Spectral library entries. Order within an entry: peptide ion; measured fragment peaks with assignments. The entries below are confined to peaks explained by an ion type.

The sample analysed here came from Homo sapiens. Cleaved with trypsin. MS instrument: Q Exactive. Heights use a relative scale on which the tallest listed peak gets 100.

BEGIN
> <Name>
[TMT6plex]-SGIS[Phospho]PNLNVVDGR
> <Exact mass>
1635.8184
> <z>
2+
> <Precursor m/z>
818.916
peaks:
[112.086:10] [imm R-NH3]
[158.092:13] [y1-NH3]
[175.118:15] [y1]
[212.102:11] [internal PN]
[215.113:10] [y2-NH3]
[230.169:88] [whole tag]
[232.139:100] [y2]
[289.205:9] [a1]
[317.201:14] [b1]
[374.222:26] [b2]
[459.311:20] [a3]
[487.305:18] [b3]
[556.327:37] [b4-H3PO4]
[767.421:16] [b6-H3PO4]
[769.925:31] [precursor-H3PO4^2+]
[983.522:27] [y9]
[994.543:10] [b8-H3PO4]
[1307.712:7] [b11-H3PO4]
END
Match confidence: 99%

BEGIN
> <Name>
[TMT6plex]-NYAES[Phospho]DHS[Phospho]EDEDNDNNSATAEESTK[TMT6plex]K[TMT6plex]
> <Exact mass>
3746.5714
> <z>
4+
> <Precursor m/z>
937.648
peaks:
[110.071:89] [imm H]
[230.170:100] [whole tag]
[344.213:34] [b1]
[376.275:41] [y1]
[461.309:14] [y4^2+]
[479.281:14] [a2]
[507.275:37] [b2]
[514.733:21] [b7-H3PO4^2+]
[525.831:12] [y5^2+]
[578.312:43] [b3]
[625.872:17] [y7^2+]
[676.393:20] [y8^2+]
[707.354:31] [b4]
[711.910:23] [y9^2+]
[755.426:22] [y10^2+]
[776.376:15] [b5-H3PO4]
[812.451:16] [y11^2+]
[891.403:90] [b6-H3PO4]
[921.612:28] [y4]
[1028.465:18] [b7-H3PO4]
[1050.653:15] [y5]
[1351.775:16] [y8]
END
Match confidence: 85%
Alternative assignments: [TMT6plex]-NYAES[Phospho]DHSEDEDNDNNS[Phospho]ATAEESTK[TMT6plex]K[TMT6plex] - 10%